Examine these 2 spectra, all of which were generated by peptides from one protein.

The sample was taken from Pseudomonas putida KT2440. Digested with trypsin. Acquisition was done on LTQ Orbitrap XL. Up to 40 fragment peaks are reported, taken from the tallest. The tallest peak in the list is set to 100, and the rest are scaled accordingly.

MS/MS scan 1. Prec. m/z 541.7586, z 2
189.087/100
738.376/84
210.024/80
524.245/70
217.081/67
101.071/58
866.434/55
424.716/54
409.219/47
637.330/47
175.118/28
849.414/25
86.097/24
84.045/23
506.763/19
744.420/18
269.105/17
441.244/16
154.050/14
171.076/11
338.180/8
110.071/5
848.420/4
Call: SEQTLDAYR [99%]
Peaks accounted for:
mz,ion
175.118,y1
338.180,y2
409.219,y3
524.245,y4
637.330,y5
738.376,y6
866.434,y7
217.081,b2
848.420,y7-H2O
849.414,y7-NH3
424.716,y7-H2O++
189.087,a2
84.045,imm. E-H2O
86.097,imm. L/I
101.071,imm. Q

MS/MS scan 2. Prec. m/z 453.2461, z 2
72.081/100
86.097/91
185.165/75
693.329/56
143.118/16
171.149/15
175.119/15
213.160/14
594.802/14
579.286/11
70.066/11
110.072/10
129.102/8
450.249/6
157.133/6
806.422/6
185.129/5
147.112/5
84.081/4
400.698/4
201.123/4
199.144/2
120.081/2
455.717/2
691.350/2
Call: VINEFQR [99%]
Peaks accounted for:
mz,ion
175.119,y1
450.249,y3
579.286,y4
693.329,y5
806.422,y6
213.160,b2
185.165,a2
72.081,imm. V
86.097,imm. L/I
120.081,imm. F

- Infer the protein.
  Mannosyltransferase (PP_1780, Q88LZ6).